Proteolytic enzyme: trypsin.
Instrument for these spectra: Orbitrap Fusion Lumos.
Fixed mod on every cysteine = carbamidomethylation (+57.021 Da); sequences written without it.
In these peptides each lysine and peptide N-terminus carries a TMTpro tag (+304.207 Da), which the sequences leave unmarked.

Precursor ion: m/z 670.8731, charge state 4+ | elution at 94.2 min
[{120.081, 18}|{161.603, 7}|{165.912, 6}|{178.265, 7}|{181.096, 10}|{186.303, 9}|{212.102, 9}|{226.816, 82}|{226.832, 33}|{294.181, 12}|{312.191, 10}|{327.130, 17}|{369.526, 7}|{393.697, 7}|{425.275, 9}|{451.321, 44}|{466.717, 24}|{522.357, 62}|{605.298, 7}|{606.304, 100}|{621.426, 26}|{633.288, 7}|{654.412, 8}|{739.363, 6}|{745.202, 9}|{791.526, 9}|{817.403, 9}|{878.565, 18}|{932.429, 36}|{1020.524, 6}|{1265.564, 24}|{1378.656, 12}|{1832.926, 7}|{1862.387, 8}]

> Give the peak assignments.
451.321 -> y1 | 522.357 -> y2 | 621.426 -> y3 | 791.526 -> y5 | 878.565 -> y6 | 606.304 -> b3 | 817.403 -> b5 | 932.429 -> b6 | 1265.564 -> b9 | 1378.656 -> b10 | 212.102 -> internal-PN | 294.181 -> internal-IPT-H2O | 312.191 -> internal-IPT | 327.130 -> internal-DPN | 425.275 -> internal-IPTL | 120.081 -> Imm-F

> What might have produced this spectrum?
1. EGDPNDFADIPTLLSGLVAK	0.99

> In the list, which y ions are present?
y1, y2, y3, y5 and y6.

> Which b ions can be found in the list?
b3, b5, b6, b9 and b10.

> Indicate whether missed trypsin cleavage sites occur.
No site was missed.